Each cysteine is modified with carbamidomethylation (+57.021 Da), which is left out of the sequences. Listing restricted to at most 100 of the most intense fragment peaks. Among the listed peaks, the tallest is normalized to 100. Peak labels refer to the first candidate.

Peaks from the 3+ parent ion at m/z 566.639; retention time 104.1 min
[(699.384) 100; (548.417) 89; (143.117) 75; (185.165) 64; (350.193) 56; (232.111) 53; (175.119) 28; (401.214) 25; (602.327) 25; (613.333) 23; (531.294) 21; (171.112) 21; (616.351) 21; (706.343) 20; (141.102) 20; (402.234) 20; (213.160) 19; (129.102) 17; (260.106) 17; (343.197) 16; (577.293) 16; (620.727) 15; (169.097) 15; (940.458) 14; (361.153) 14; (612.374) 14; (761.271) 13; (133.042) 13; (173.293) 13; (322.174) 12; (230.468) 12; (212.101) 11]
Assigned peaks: 175.119 (y1), 531.294 (y4), 602.327 (y5), 699.384 (y6), 350.193 (y6^2), 171.112 (b2), 343.197 (b4), 143.117 (a2), 361.153 (int. TCV), 133.042 (imm C(cam))
Top candidate: GIATCVLLGNPAEINR
Chance of being right: 90%
Calculated mass: 1696.8930 Da
Cleavages seen: 6 of 15
Protein: Phosphate acetyltransferase (pta, P0A9M8)
Residues: 428-443
Species: Escherichia coli
Observed mass: 1696.895 Da
Order taken from the database: G1-I2, A3-T4, C5-N10, E13-N15

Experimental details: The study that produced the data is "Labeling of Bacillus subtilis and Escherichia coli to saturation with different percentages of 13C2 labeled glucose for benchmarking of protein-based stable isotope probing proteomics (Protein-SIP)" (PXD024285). The study's record names Escherichia coli and Bacillus subtilis subsp. subtilis 6051-HGW. The peptides result from digestion with trypsin. Note that the data were acquired on Q Exactive Plus with HCD fragmentation.